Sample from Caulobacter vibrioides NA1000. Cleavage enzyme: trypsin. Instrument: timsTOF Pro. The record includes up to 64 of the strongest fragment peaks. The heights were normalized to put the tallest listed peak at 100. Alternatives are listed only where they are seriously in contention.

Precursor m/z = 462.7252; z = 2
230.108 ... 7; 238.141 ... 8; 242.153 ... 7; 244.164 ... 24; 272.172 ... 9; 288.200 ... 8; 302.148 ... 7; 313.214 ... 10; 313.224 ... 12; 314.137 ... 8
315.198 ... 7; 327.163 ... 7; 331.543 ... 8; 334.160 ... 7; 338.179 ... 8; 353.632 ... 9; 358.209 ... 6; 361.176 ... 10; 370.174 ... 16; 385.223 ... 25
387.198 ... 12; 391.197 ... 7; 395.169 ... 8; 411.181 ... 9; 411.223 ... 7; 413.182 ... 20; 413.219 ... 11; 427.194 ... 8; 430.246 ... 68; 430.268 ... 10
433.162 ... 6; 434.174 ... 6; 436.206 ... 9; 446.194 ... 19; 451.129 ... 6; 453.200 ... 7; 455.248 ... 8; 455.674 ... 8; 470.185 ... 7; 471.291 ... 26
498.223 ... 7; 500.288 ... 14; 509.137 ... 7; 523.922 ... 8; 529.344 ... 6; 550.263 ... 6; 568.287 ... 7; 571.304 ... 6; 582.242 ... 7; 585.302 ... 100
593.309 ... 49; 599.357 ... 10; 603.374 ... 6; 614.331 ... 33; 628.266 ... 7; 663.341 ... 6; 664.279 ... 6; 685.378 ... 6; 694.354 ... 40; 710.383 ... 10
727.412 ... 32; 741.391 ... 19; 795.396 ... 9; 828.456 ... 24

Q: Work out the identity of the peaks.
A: y2 = 244.164; y3 = 430.246; y4 = 593.309; y5 = 694.354; y6 = 795.396; y3-NH3 = 413.219; b3-H2O = 314.137

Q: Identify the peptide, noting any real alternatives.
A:
  ETTYWPK | 0.99

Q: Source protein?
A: Ribonuclease D (rnd, A0A0H3CAA2), residues 32 to 38.

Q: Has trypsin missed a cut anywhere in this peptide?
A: Missed sites: 0.

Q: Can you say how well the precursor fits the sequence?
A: Referenced to the computed m/z of 462.7267, the error is -3.3 ppm.